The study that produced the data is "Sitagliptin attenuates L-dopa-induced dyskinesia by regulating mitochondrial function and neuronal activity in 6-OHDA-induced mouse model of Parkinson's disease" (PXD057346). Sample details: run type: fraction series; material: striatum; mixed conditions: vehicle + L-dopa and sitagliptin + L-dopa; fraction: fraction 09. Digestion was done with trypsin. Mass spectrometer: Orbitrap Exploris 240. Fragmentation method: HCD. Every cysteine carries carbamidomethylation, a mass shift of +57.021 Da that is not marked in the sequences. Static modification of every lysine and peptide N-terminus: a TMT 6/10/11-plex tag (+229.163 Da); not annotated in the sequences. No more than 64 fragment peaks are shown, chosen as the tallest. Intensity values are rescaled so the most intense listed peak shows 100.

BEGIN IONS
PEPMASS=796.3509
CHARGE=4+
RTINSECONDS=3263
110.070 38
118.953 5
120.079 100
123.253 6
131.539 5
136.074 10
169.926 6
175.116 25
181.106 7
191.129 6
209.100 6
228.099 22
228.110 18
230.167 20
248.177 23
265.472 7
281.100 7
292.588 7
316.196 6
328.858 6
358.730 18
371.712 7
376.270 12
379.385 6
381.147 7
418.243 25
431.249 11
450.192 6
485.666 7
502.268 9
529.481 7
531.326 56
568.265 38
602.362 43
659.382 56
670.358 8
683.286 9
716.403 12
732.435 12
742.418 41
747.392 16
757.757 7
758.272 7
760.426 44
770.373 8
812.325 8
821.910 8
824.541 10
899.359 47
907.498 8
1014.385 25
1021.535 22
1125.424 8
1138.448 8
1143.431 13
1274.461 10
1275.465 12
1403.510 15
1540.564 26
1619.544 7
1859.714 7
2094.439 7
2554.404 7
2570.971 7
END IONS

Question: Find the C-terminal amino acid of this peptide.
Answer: Arginine (R).

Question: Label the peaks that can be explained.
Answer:
175.116,y1 +R
568.265,y4 +TYE
683.286,y5 +D
812.325,y6 +E
899.359,y7 +S
1014.385,y8 +N(deam)
1143.431,y9 +E
1274.461,y10 +M
1403.510,y11 +E
1540.564,y12 +H
1138.448,y20 2+
418.243,b2 +ST
531.326,b3 +L
602.362,b4 +A
659.382,b5 +G
760.426,b6 +T
907.498,b7 +F
1021.535,b9 +GG
821.910,b15 2+
1125.424,y9-H2O
742.418,b6-H2O
732.435,a6
181.106,internal HA-CO
209.100,internal HA
381.147,internal GDHA
110.070,immonium H
120.079,immonium F
136.074,immonium Y
230.167,cleaved tag
1275.465,y10 isotope

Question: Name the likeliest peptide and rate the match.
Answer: STLAGTFGGLQGDHAHEMEN(deam)SEDTYER (prob. 0.99)

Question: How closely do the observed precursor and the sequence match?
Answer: Calculation gives m/z 796.3597, hence an error of -11.1 ppm.

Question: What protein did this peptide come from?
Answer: GTP-binding protein REM 2 (Rem2, Q8VEL9), residues 129 to 155.

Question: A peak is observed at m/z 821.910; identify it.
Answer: Peak m/z 821.910 -> b15 2+: the first 15 residues (STLAGTFGGLQGDHA), charge 2+.